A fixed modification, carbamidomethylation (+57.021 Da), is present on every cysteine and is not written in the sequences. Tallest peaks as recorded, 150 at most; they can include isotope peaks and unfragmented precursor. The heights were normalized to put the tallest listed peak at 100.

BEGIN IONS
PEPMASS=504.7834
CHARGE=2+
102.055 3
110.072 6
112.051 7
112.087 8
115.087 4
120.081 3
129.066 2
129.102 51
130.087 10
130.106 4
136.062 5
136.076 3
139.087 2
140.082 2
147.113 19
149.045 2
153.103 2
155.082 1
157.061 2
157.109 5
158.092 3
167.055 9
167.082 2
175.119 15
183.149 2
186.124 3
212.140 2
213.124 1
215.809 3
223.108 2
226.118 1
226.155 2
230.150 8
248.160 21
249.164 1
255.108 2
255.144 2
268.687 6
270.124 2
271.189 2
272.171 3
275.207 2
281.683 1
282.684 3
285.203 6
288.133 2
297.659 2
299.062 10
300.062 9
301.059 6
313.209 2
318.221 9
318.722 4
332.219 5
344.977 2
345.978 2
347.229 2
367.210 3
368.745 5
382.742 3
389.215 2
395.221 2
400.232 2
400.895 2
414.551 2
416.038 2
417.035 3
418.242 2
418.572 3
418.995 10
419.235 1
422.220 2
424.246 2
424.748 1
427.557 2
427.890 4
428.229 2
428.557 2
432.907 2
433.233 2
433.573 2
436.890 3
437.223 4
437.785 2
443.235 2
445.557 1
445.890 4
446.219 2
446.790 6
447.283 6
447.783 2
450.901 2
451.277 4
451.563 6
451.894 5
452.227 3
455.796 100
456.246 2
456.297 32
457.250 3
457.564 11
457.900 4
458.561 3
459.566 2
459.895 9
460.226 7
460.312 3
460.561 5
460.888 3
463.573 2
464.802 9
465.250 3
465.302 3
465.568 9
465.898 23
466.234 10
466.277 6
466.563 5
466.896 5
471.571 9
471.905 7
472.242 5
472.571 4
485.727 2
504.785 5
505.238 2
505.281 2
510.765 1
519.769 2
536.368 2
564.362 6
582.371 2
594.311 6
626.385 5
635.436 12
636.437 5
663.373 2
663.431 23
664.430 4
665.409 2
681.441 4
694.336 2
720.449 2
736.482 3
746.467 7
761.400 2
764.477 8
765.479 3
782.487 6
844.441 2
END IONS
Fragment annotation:
| m/z | ion |
|---|---|
| 147.113 | y1 +K |
| 248.160 | y2 +T |
| 347.229 | y3 +V |
| 460.312 | y4 +I |
| 285.203 | b2 +RK |
| 761.400 | b6 |
| 129.102 | y1-H2O |
| 130.087 | y1-NH3 |
| 230.150 | y2-H2O |
| 626.385 | y6-H3PO4 |
| 451.277 | b4-H3PO4 |
| 564.362 | b5-H3PO4 |
| 282.684 | b5-H3PO4²⁺ |
| 663.431 | b6-H3PO4 |
| 332.219 | b6-H3PO4²⁺ |
| 764.477 | b7-H3PO4 |
| 844.441 | b7-H2O |
| 382.742 | b7-H3PO4²⁺ |
| 455.796 | precursor-H3PO4²⁺ |
| 504.785 | precursor²⁺ |
| 112.087 | imm R-NH3 |
| 130.106 | y1-H2O iso1 |
| 249.164 | y2 iso1 |
| 456.297 | precursor-H3PO4²⁺ iso1 |
| 505.281 | precursor²⁺ iso1 |
| 664.430 | b6-H3PO4 iso1 |
| 765.479 | b7-H3PO4 iso1 |
What it could be:
#1 RKPS(ph)IVTK [99%]
Chemical formula: C41H78N13O14P
Precursor mass error: -0.6 ppm
Intensity explained: 42%
Species: Homo sapiens
Observed mass: 1007.552 Da
Stretches of unproven order: R1-K2, P3-S4

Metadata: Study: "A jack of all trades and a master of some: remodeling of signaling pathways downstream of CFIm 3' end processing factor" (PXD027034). Organism: Homo sapiens. Sample conditions: material: cultured cells (cell line). The data come from Q Exactive HF.